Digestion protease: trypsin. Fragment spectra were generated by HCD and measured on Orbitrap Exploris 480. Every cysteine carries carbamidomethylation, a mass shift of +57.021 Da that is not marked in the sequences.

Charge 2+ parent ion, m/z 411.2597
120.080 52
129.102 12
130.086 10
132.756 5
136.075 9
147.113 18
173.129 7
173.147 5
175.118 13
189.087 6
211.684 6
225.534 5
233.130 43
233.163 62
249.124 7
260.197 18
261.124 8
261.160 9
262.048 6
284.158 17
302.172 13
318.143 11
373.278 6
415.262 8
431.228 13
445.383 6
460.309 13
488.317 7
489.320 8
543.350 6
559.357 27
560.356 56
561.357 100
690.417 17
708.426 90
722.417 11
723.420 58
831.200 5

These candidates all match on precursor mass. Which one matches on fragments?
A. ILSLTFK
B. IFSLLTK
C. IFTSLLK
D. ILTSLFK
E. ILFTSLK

C - IFTSLLK. b and y ions matched: 2 for A, 4 for B, 7 for C, 3 for D and 3 for E.

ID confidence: 99%
Peak labels:
mz,ion
561.357,y5
708.426,y6
233.163,a2
120.080,imm F
260.197,y2
147.113,y1
690.417,y6-H2O
284.158,internal TSL-H2O
460.309,y4
302.172,internal TSL
431.228,b4-H2O
129.102,y1-H2O
130.086,y1-NH3
261.160,b2
249.124,internal FT
189.087,internal TS
373.278,y3
543.350,y5-H2O